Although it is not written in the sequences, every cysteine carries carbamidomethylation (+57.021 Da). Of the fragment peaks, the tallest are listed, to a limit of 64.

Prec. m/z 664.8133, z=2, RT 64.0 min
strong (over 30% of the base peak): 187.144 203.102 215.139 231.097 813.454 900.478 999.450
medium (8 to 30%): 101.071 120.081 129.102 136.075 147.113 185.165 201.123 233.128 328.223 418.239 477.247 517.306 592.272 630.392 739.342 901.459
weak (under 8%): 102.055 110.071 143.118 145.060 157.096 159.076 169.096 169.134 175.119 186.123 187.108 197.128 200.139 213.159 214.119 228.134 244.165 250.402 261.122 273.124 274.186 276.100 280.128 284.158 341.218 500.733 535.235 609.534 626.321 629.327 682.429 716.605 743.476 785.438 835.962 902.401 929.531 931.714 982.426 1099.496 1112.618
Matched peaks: [(147.113, "y1 +K"), (477.247, "y4 +GCL"), (592.272, "y5 +N(+0.98)"), (739.342, "y6 +F"), (902.401, "y7 +Y"), (999.450, "y8 +P"), (231.097, "b2 +TE"), (129.102, "y1-H2O"), (982.426, "y8-NH3"), (203.102, "a2"), (169.134, "internal-VP-CO"), (197.128, "internal-VP"), (233.128, "internal-PY-CO"), (261.122, "internal-PY"), (102.055, "imm(E)"), (120.081, "imm(F)"), (136.075, "imm(Y)")]
Peptide call: TEVPYFN(+0.98)GCLK, 99%
Mods: deamidation on N7
Precursor mass error: +0.2 ppm
Explained intensity: 48%
Cleavages seen: 7 of 10
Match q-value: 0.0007
Measured neutral mass: 1327.612 Da
Residues the ladder does not order: T1-E2, G8-L10

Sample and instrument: organism=Drosophila melanogaster. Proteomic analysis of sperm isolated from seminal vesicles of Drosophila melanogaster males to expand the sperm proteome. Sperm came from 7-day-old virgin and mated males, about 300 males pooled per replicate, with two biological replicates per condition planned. Sample details: strain: w1118; material: sperm from seminal vesicles; time: 7 days old; medium: cornmeal medium. Proteolytic enzyme: trypsin. Acquisition was done on Q Exactive.